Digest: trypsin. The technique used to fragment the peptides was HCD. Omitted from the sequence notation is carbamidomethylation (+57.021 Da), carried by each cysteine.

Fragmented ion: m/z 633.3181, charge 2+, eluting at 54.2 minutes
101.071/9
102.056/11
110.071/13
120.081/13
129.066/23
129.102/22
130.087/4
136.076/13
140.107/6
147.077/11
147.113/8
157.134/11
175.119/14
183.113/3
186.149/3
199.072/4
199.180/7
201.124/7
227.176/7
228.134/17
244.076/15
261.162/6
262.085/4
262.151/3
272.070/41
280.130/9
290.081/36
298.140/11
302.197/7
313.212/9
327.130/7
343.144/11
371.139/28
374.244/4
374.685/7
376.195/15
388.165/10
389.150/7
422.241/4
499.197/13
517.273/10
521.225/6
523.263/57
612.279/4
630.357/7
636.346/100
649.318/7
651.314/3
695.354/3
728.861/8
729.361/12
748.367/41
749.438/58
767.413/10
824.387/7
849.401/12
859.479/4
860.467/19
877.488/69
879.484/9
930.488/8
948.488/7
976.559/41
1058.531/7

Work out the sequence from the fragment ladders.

Since the precursor at m/z 633.3181 has charge 2+, its neutral mass is 1264.622 Da.

Reading the y ions from the C-terminus, with water plus a proton (19.018) as the start:
y1 175.119: +156.101 = R
y2 262.151: +87.032 = S
y3 376.195: +114.044 = N
y4 523.263: +147.068 = F
y5 636.346: +113.083 = L/I
y6 749.438: +113.092 = L/I
y7 877.488: +128.050 = Q
y8 976.559: +99.071 = V
From the end of the y ladder to the whole peptide (MH+): 289.07 = possibly C(+57.02) + E

b series | from N-terminus | start H+ (1.007):
b2 290.081: +289.074 = possibly C(+57.02) + E
b3 389.150: +99.069 = V

So far the sequence reads <gap 289.074>VQLLFNSR, with masses in place of the unread parts. I and L are not distinguished.

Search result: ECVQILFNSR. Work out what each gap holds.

EC[+57.0215] accounts for the 289.074 gap (calc. 289.073).
The whole peptide comes to 1264.623 Da, against 1264.622 measured.

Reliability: 0.99
Peak identities:
- 101.071: imm Q
- 102.056: a1
- 120.081: imm F
- 175.119: y1
- 199.180: int. IL-CO
- 227.176: int. IL
- 228.134: int. VQ
- 261.162: int. LF
- 262.085: a2
- 262.151: y2
- 272.070: b2-H2O
- 290.081: b2
- 371.139: b3-H2O
- 374.244: int. ILF
- 376.195: y3
- 388.165: int. CVQ
- 389.150: b3
- 499.197: b4-H2O
- 523.263: y4
- 612.279: b5-H2O
- 636.346: y5
- 749.438: y6
- 859.479: y7-H2O
- 860.467: y7-NH3
- 877.488: y7
- 976.559: y8